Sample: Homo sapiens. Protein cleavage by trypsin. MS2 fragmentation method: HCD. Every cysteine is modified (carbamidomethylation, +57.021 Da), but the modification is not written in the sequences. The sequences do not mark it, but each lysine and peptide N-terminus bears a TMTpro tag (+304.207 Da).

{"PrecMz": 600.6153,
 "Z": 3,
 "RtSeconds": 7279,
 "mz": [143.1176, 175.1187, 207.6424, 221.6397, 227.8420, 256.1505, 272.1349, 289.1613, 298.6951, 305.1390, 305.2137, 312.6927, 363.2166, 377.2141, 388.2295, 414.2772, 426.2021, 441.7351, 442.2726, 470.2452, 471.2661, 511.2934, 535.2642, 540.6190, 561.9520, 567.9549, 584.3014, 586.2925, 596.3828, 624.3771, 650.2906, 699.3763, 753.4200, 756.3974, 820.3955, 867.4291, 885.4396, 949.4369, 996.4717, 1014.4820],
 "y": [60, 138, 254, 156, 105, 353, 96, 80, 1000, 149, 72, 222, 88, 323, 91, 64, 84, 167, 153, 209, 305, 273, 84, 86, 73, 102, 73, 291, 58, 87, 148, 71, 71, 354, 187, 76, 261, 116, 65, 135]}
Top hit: HS(+79.97)LEEGLDM(+15.99)VNR
Match probability: 0.99
Modifications: phosphorylation on S2 and oxidation on M9
Elemental formula: C65[13C]7H120N19[15N]2O28PS
Calculated mass: 1798.8246 Da
Matched intensity: 73%
Taxon: Homo sapiens
Annotation: 756.3974 y7-CH4SO, 256.1505 b2-H3PO4^2+, 377.2141 b4-H3PO4^2+, 471.2661 y4-CH4SO, 586.2925 y5-CH4SO, 511.2934 b2-H3PO4, 885.4396 y8-CH4SO, 312.6927 b3-H3PO4^2+, 470.2452 b6-H3PO4^2+, 820.3955 y7, 441.7351 b5-H3PO4^2+, 221.6397 b1^2+, 442.2726 b1, 305.1390 b2^2+, 650.2906 y5, 175.1187 y1, 1014.4820 y9-CH4SO, 949.4369 y8, 567.9549 p-H3PO4^3+, 272.1349 y2-NH3, 388.2295 y3, 624.3771 b3-H3PO4, 535.2642 y4, 426.2021 b4^2+, 289.1613 y2, 584.3014 b8-H3PO4^2+, 305.2137 whole tag, 699.3763 y6-CH4SO, 753.4200 b4-H3PO4, 414.2772 a1